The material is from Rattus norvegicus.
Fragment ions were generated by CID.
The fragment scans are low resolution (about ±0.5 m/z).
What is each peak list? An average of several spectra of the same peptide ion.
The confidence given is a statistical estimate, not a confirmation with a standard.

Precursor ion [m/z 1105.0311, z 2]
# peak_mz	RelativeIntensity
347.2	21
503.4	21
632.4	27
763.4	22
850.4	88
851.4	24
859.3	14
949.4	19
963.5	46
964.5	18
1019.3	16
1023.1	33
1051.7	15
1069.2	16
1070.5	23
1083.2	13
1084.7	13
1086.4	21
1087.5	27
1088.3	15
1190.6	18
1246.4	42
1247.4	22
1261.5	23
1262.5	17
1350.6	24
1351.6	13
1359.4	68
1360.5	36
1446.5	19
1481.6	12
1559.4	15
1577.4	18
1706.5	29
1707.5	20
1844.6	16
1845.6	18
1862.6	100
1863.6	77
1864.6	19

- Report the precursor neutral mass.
  First m/z − 1.00728, then × 2: 2208.048 Da.

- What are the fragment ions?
  y3 at 347.2 | y5 at 503.4 | y6 at 632.4 | y7 at 763.4 | y8 at 850.4 | y9 at 963.5 | y11 at 1190.6 | y12 at 1350.6 | y13 at 1481.6 | b8 at 859.3 | b9 at 1019.3 | b11 at 1246.4 | b12 at 1359.4 | b13 at 1446.5 | b15 at 1706.5 | b17 at 1862.6 | b17-H2O at 1844.6 | y8 iso1 at 851.4 | y9 iso1 at 964.5 | b11 iso1 at 1247.4 | y12 iso1 at 1351.6 | b12 iso1 at 1360.5 | b15 iso1 at 1707.5 | b17-H2O iso1 at 1845.6 | b17 iso1 at 1863.6

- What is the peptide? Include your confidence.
  AVAEVEEMC(cam)NILSMEGVTVK - 99%

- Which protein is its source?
  Glycine amidinotransferase, mitochondrial (Gatm, P50442), residues 123 to 142.

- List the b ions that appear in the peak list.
  b8, b9, b11, b12, b13, b15 and b17.

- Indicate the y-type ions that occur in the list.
  y3, y5, y6, y7, y8, y9, y11, y12 and y13.